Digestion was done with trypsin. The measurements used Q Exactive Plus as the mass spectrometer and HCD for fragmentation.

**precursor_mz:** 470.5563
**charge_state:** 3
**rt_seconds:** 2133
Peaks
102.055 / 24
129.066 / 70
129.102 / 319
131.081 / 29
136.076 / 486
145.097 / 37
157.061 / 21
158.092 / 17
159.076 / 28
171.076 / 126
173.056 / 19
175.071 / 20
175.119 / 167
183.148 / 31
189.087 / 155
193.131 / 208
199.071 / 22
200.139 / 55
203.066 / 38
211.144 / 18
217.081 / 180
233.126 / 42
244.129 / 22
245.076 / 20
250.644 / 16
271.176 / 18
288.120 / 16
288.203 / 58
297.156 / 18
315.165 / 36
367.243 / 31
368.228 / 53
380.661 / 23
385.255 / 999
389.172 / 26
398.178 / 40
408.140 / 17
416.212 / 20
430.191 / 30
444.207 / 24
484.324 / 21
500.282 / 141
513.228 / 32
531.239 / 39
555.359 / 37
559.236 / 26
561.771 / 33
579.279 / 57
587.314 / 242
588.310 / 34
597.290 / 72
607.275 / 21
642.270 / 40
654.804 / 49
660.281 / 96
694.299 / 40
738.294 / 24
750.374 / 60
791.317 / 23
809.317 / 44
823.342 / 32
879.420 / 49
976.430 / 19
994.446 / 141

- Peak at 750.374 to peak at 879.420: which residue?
  The spacing comes out at 129.046. That corresponds to glutamate (E), residue mass 129.043.

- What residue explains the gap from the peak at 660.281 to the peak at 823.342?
  That is a gap of 163.061, so it matches tyrosine (Y) (residue mass 163.063).

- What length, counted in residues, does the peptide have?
  It has 12 residues.

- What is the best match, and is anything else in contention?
  1. TDAKDEYSDPIR, 0.99

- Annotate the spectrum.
  y1 = 175.119; y2 = 288.203; y3 = 385.255; y3++ = 193.131; y4 = 500.282; y4++ = 250.644; y5 = 587.314; y6 = 750.374; y7 = 879.420; y8 = 994.446; y9++ = 561.771; y10++ = 597.290; y11++ = 654.804; b2 = 217.081; b3 = 288.120; b4 = 416.212; b5 = 531.239; b6 = 660.281; b7 = 823.342; y1-NH3 = 158.092; y2-NH3 = 271.176; y3-H2O = 367.243; y3-NH3 = 368.228; y8-H2O = 976.430; b2-H2O = 199.071; b5-H2O = 513.228; b6-H2O = 642.270; a2 = 189.087; SD-CO internal = 175.071; PI-CO internal = 183.148; AK internal = 200.139; SD internal = 203.066; PI internal = 211.144; KD internal = 244.129; DE internal = 245.076; DAK internal = 315.165; DEY internal = 408.140; DAKD internal = 430.191; AKDE internal = 444.207; imm. E = 102.055; imm. Y = 136.076